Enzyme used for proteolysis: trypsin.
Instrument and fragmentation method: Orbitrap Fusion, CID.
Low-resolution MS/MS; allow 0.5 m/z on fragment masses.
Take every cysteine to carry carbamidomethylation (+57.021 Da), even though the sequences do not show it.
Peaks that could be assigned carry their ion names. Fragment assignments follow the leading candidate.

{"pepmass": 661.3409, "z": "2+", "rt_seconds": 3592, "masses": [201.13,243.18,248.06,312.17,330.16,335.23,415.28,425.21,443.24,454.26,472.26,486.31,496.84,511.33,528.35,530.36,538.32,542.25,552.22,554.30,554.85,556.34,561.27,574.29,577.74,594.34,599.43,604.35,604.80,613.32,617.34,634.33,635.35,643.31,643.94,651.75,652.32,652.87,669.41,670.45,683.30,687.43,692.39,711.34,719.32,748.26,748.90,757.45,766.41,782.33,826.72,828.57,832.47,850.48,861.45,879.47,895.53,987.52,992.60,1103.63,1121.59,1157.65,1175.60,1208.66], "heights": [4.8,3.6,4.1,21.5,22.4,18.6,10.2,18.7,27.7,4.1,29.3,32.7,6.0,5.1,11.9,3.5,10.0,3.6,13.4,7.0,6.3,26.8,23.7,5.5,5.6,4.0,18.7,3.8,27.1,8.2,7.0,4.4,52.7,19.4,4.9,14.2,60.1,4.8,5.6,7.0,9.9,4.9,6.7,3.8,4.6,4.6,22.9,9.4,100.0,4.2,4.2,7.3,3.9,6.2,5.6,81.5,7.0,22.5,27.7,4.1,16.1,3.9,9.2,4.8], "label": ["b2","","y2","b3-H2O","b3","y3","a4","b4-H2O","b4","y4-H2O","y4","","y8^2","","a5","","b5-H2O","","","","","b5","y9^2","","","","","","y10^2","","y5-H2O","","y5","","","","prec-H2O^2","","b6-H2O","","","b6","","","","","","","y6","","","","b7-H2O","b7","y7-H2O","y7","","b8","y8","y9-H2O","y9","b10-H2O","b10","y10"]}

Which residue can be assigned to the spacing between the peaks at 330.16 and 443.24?
The peaks are 113.08 apart, matching leucine or isoleucine (L/I) with residue mass 113.08.

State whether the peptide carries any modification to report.
Negative.

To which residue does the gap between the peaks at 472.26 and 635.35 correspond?
The gap is 163.09, which matches tyrosine (Y), residue mass 163.06.

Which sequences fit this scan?
LSELLMYHSTK
Conf.: very strong, 99%